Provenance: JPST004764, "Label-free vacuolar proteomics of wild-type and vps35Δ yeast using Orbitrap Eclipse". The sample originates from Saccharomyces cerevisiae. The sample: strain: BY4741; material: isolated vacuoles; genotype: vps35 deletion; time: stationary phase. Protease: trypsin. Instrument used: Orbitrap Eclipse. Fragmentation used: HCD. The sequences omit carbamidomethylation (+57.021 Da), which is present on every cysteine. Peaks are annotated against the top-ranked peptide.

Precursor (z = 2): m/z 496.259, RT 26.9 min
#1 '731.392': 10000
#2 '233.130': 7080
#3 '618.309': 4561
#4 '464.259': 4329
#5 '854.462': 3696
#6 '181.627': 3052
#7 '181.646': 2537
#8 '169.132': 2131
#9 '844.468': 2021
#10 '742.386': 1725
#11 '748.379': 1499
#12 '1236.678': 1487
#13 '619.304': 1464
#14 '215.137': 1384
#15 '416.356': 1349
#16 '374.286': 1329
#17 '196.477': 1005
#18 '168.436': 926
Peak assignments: y5 618.309, y6 +L 731.392, y7 +L 844.468, a2 233.130, p-CH4SO++ 464.259
Candidate peptides: {"M[+15.9949]LLDDQLK": "high, 90%"}
Chemical formula: C42H74N10O15S | Monoisotopic mass: 990.5056 Da | Share of listed intensity explained: 54% | Cleavages seen: 3 of 7 | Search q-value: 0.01 | From protein: ER membrane protein complex subunit 3 (EMC3, P36039)